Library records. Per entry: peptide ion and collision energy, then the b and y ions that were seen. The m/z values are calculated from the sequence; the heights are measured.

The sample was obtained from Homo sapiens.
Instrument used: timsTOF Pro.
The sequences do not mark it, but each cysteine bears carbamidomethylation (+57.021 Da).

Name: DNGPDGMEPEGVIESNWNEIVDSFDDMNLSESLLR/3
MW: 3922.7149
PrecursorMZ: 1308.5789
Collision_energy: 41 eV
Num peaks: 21
288.203 40 y2
488.319 55 y4
499.178 42 b5
617.362 48 y5
687.240 100 b7
704.394 55 y6
720.345 76 y12²⁺
816.283 32 b8
817.478 29 y7
870.909 44 y15²⁺
931.521 13 y8
991.972 45 y17²⁺
1042.378 37 b10
1048.994 43 y18²⁺
1177.588 33 y10
1198.468 32 b12
1292.615 6 y11
1307.092 27 y22²⁺
1311.552 14 b13
1363.634 31 y23²⁺
1440.595 22 b14

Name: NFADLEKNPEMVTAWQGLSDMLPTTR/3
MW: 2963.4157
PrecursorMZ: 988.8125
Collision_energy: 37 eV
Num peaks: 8
474.267 100 y4
690.309 63 b6
873.911 35 b15²⁺
920.451 64 y8
937.941 53 b16²⁺
1033.535 44 y9
1090.556 37 y10
1218.615 56 y11

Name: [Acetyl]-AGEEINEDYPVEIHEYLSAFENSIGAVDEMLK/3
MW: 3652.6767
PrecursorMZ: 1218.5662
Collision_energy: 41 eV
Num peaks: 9
429.162 16 b4
520.280 58 y4
635.307 100 y5
734.375 7 y6
862.432 41 y16²⁺
862.434 38 y8
975.518 38 y9
1022.463 51 b17²⁺
1198.078 75 y21²⁺

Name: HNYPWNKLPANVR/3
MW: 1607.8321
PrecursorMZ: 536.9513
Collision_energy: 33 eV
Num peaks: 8
252.109 100 b2
415.172 51 b3
527.267 66 b8²⁺
556.320 46 y5
669.404 20 y6
698.305 56 b5
717.867 65 b12²⁺
797.499 11 y7

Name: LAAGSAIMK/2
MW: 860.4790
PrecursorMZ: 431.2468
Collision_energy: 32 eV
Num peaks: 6
278.153 70 y2
391.237 62 y3
549.307 51 y5
606.328 87 y6
677.365 100 y7
748.402 100 y8

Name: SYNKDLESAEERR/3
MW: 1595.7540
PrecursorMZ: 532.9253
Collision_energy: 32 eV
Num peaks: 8
365.146 54 b3
438.712 39 y7²⁺
460.263 56 y3
495.254 100 y8²⁺
552.768 57 y9²⁺
616.815 75 y10²⁺
673.837 83 y11²⁺
747.374 34 y6

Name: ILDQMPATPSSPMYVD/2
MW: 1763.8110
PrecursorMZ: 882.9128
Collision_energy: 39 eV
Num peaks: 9
601.301 49 b5
624.270 88 y5
711.302 74 y6
769.391 49 b7
870.439 75 b8
895.387 37 y8
996.434 100 y9
1054.524 27 b10
1369.649 65 b13

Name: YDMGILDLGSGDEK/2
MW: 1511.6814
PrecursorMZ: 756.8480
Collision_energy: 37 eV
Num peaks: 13
279.098 48 b2
467.159 46 b4
535.236 32 y5
580.244 51 b5
592.257 71 y6
693.328 46 b6
705.341 100 y7
820.368 53 y8
921.439 49 b8
933.452 79 y9
978.460 9 b9
1103.558 53 y11
1234.598 48 y12

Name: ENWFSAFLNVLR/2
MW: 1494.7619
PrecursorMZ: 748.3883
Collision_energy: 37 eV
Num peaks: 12
244.093 30 b2
288.203 34 y2
387.271 25 y3
430.172 43 b3
501.314 54 y4
577.241 26 b4
614.398 100 y5
761.467 45 y6
832.504 38 y7
919.536 60 y8
1066.604 20 y9
1252.684 33 y10

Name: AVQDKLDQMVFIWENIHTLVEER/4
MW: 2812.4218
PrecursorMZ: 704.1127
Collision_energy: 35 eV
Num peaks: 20
304.162 64 y2
433.204 67 y3
449.735 30 b8²⁺
532.273 35 y4
542.293 45 b5
620.320 100 y10²⁺
645.357 38 y5
655.377 41 b6
713.360 93 y11²⁺
746.404 8 y6
770.404 34 b7
843.436 59 y13²⁺
883.463 63 y7
892.970 63 y14²⁺
898.463 37 b8
958.490 30 y15²⁺
996.547 30 y8
1029.503 34 b9
1128.572 24 b10
1239.633 46 y10